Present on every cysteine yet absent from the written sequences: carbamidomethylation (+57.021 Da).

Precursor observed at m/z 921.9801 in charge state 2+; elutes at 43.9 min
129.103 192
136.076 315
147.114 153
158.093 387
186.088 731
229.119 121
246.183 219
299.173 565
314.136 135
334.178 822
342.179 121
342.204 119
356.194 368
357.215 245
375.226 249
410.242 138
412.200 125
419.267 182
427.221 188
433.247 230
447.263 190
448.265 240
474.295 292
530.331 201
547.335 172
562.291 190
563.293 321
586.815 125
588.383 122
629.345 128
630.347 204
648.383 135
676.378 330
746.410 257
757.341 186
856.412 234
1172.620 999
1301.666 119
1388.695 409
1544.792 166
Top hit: NAIGVSEPSEISENVVAK (prob. 0.98)
Modified residues: none
Molecular formula: C78H131N21O30
Theoretical neutral mass: 1841.9371 Da
Precursor mass error: +4.7 ppm
Explained intensity: 49%
From protein: Titin (TTN, Q8WZ42)
Neutral mass: 1841.946 Da
Stretches of unproven order: N1-A2, P8-I11, S12-E13, N14-A17
Peak assignments:
129.103 192 y1-H2O
136.076 315 none
147.114 153 y1
158.093 387 a2
186.088 731 b2
229.119 121 none
246.183 219 none
299.173 565 b3
314.136 135 internal SEP
334.178 822 none
342.179 121 none
342.204 119 none
356.194 368 b4
357.215 245 internal IGVS
375.226 249 none
410.242 138 none
412.200 125 none
419.267 182 none
427.221 188 internal PSEI
433.247 230 none
447.263 190 none
448.265 240 none
474.295 292 none
530.331 201 y5
547.335 172 none
562.291 190 none
563.293 321 none
586.815 125 y11^2
588.383 122 none
629.345 128 none
630.347 204 none
648.383 135 none
676.378 330 none
746.410 257 y7
757.341 186 none
856.412 234 none
1172.620 999 y11
1301.666 119 y12
1388.695 409 y13
1544.792 166 y15

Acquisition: Source organism: Homo sapiens. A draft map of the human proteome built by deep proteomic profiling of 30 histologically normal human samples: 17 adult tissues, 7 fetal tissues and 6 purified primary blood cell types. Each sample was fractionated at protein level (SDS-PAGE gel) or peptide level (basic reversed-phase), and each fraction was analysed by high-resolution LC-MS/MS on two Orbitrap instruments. Note that fragmentation was by HCD.